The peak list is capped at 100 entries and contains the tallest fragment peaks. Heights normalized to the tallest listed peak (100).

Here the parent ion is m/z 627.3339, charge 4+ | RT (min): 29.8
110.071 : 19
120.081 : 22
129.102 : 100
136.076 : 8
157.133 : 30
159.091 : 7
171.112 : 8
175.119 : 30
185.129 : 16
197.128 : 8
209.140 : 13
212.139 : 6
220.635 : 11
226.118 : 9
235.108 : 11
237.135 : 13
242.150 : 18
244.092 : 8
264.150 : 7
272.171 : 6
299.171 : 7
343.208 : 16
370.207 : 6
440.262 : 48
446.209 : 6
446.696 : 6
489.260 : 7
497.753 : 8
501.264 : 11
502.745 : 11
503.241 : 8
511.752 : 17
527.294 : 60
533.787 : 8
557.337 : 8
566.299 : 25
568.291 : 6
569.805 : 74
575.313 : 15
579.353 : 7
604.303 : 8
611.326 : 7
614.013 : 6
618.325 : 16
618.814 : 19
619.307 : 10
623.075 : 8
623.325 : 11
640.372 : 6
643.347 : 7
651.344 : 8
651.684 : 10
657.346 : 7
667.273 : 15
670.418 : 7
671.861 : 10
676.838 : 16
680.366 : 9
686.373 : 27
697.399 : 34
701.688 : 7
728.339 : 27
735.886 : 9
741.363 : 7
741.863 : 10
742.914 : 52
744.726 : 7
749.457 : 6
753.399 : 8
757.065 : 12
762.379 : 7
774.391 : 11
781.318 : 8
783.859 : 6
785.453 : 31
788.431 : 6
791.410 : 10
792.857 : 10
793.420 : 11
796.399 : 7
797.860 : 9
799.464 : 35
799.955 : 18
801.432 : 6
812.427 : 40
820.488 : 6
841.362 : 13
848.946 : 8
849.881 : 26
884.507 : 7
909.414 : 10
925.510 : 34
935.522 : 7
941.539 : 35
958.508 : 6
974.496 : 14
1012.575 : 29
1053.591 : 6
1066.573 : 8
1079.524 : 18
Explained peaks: 120.081 is Imm-F; 175.119 is y1; 212.139 is b2-CH4SO; 220.635 is y4++; 264.150 is y5++; 272.171 is y2; 343.208 is y3; 440.262 is y4; 446.209 is b7-H2O++; 446.696 is b7-NH3++; 502.745 is b8-H2O++; 503.241 is b8-NH3++; 511.752 is b8++; 527.294 is y5; 568.291 is b9++; 614.013 is y17+++; 623.075 is precursor-NH3++++; 623.325 is precursor-NH3++++ isotope; 640.372 is y6; 667.273 is b5; 680.366 is y7-NH3; 686.373 is y13++; 697.399 is y7; 742.914 is y14++; 781.318 is b6; 791.410 is b13++; 793.420 is y21+++; 799.464 is y15++; 812.427 is y8; 909.414 is b7; 925.510 is y9; 1053.591 is y10
What it could be:
#1 KM[+15.9949]FEDNKLLGNFKLDGISPAPR, 99%
Modifications: oxidation on M2 | Error: +0.6 ppm | Matched intensity: 38% | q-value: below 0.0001
Probable second peptide in the scan: AAVAGVDLTLPAR [z=2] - 242.150 is b3; 370.207 is b5; 557.337 is y5; 785.453 is y7; 941.539 is y9; 1012.575 is y10

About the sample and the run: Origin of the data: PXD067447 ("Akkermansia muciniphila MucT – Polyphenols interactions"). Material from Akkermansia muciniphila ATCC BAA-835 was analysed. Sample details: strain: MucT (ATCC BAA-835); material: cells; medium: basal medium; treatment: vehicle control; time: 12 h. Protein digestion was performed with trypsin. The instrument in this experiment was Orbitrap Exploris 480; ions were fragmented by HCD.